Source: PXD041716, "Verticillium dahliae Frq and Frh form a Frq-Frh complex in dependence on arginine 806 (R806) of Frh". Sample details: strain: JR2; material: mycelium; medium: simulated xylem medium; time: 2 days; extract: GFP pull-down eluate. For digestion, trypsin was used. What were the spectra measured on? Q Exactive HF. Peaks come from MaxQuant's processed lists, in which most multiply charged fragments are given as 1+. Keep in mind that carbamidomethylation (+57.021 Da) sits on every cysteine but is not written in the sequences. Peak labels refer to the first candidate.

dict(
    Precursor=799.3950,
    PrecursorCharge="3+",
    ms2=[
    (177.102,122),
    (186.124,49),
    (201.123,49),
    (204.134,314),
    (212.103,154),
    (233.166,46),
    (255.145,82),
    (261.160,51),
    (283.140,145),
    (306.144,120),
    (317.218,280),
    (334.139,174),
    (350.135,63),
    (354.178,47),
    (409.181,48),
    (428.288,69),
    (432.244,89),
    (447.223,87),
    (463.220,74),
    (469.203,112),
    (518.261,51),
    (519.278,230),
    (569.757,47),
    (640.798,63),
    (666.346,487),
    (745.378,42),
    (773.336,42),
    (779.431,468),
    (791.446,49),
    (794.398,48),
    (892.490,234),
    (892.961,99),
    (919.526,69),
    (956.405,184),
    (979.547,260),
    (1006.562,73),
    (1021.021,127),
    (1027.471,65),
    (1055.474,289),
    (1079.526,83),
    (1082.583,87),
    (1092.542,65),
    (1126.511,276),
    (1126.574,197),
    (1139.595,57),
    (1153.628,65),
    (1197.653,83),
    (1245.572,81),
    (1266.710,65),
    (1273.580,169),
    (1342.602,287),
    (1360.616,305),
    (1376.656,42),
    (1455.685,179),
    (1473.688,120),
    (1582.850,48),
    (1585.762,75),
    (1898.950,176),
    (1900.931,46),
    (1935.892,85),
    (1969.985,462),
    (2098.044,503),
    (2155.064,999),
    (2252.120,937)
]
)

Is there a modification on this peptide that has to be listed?
No, none.

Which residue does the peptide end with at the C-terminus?
Lysine (K)

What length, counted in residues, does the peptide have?
It has 24 residues.

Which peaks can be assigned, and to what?
204.134 y2 +GK | 317.218 y3 +I | 432.244 y4 +D | 519.278 y5 +S | 666.346 y6 +F | 779.431 y7 +L | 979.547 y9 +SI | 1197.653 y11 +AF | 1898.950 y17 | 1969.985 y18 +A | 1021.021 y19^2+ +A | 2098.044 y20 +G | 2155.064 y21 +G | 2252.120 y22 +P | 1126.574 y22^2+ | 186.124 y2-18 | 409.181 b6-18 | 201.123 internal SI | 212.103 internal PGG | 233.166 internal LF-28 | 261.160 internal LF | 283.140 internal PGGA | 306.144 internal AFS | 350.135 internal FSD | 354.178 internal PGGAA | 447.223 internal EVAF | 463.220 internal LFSD | 469.203 internal PGGAAD

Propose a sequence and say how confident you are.
GSPGGAADSDREVAFSILFSDIGK
Conf.: 99%

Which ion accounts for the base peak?
Identity of m/z 2155.064: y21 - the last 21 residues (GGAADSDREVAFSILFSDIGK), charge 1+.

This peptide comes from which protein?
LYC1 C-terminal domain-containing protein (VDGE_00792, A0A444RQU0), residues 151 to 174; it is shared, with other genes numbering 1.

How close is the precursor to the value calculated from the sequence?
The calculated m/z comes out at 799.3958, for an error of -1.0 ppm.

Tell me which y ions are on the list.
y2, y3, y4, y5, y6, y7, y9, y11, y17, y18, y19, y20, y21 and y22.